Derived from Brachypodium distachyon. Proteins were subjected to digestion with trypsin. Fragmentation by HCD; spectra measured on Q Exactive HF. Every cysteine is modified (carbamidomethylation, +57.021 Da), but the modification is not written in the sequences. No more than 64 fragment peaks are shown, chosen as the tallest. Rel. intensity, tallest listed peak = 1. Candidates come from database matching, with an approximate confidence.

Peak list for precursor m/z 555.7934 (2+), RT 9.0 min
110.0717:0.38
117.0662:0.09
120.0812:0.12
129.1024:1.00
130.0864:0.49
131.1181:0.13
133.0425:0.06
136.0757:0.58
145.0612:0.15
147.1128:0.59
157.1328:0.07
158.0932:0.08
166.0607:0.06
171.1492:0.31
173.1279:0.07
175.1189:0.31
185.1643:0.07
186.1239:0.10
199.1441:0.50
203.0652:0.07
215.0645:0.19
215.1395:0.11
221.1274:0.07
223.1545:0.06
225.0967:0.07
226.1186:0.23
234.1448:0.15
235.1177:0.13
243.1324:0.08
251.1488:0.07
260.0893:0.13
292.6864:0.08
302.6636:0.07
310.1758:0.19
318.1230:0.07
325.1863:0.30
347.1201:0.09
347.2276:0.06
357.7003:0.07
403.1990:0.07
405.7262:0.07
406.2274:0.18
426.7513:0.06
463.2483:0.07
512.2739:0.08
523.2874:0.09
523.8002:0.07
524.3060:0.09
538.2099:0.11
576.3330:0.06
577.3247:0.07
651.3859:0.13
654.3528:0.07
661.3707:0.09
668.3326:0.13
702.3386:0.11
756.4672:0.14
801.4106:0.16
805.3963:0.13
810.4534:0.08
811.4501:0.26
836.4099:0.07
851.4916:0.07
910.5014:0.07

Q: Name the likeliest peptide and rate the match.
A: {"SGDSLKNVYK": 0.99}

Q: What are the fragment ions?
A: 147.1128 y1, 310.1758 y2, 523.2874 y4, 651.3859 y5, 851.4916 y7, 512.2739 y9++, 145.0612 b2, 260.0893 b3, 347.1201 b4, 702.3386 b7, 801.4106 b8, 129.1024 y1-H2O, 130.0864 y1-NH3, 117.0662 a2, 136.0757 immonium Y